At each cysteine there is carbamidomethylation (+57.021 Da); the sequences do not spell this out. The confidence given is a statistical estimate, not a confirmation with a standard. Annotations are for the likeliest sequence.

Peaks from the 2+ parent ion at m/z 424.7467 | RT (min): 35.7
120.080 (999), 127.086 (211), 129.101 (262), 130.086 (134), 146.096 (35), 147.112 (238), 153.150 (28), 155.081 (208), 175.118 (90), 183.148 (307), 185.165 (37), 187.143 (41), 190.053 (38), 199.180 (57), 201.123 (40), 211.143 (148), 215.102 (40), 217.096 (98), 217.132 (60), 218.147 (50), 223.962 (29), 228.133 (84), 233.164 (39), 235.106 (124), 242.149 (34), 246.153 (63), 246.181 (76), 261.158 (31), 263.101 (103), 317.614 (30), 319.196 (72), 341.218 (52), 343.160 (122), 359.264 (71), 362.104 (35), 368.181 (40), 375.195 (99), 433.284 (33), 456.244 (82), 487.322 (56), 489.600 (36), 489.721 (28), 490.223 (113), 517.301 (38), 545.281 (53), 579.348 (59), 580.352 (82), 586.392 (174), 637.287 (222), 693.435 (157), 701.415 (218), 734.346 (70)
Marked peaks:
mz,ion
120.080,imm. F
129.101,y1-H2O
130.086,y1-NH3
147.112,y1
215.102,int DV
228.133,int VQ
235.106,a2
242.149,int QI
246.181,y2
263.101,b2
341.218,int VQI
343.160,int DVQ
359.264,y3
456.244,int DVQI
487.322,y4
490.223,b4
586.392,y5
701.415,y6
Assignment: FDVQIVK [very high, 99%]
Modifications: none
Chemical formula: C40H65N9O11
Precursor error: -1.8 ppm
Matched intensity: 53%
Cleavages seen: 6 of 6
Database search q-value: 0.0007
Protein's organism: Caenorhabditis elegans
Observed mass: 847.479 Da
Order not fixed by the main ion series: none

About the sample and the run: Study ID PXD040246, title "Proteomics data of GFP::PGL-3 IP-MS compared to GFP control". Sample origin: Caenorhabditis elegans. Sample conditions: material: embryos; treatment: heat stress (26 °C); extract: GFP-Trap immunoprecipitation. Peptides were produced with trypsin as the protease. Precursors were fragmented using HCD; instrument: Orbitrap Exploris 480.